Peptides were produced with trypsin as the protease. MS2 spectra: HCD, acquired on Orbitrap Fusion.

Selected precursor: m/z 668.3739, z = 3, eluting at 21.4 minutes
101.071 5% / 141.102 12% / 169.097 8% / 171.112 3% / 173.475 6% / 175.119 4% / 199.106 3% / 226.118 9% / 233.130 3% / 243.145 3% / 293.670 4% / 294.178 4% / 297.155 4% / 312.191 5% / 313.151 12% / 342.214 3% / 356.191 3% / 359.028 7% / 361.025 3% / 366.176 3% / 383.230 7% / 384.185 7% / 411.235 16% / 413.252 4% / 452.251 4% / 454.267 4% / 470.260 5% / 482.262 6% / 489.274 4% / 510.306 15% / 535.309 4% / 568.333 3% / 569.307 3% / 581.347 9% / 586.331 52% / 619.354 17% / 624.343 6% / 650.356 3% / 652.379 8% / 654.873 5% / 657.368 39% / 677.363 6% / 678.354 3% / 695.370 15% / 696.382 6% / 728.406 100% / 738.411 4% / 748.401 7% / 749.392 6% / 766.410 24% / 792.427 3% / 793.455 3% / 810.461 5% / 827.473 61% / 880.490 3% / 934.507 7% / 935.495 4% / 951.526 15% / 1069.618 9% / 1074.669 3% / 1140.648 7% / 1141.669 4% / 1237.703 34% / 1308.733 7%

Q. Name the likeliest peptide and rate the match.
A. APQSPTLAPAK(+114.04)VAAPNLSR
Reliability: near certain
Could also be: nothing close

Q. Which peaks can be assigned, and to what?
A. 101.071 Q immonium | 141.102 a2 | 169.097 b2 | 171.112 VA internal | 175.119 y1 | 199.106 PT internal | 226.118 PQ internal | 293.670 y5^2 | 294.178 PTL-H2O internal | 297.155 b3 | 312.191 PTL internal | 313.151 PQS internal | 342.214 K(+114.04)V internal | 356.191 y7-NH3^2 | 366.176 b4-H2O | 383.230 PTLA internal | 384.185 b4 | 411.235 PAK(+114.04) internal | 413.252 AK(+114.04)V internal | 489.274 y4 | 510.306 PAK(+114.04)V internal | 535.309 y9^2 | 569.307 y5-NH3 | 586.331 y5 | 619.354 y11^2 | 652.379 PAK(+114.04)VAA internal | 654.873 y12^2 | 657.368 y6 | 677.363 b7-H2O | 695.370 b7 | 728.406 y7 | 738.411 a8 | 748.401 b8-H2O | 766.410 b8 | 810.461 y15^2 | 827.473 y8 | 934.507 b10 | 1069.618 y9 | 1140.648 y10 | 1237.703 y11 | 1308.733 y12

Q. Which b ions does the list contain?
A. b2, b3, b4, b7, b8 and b10.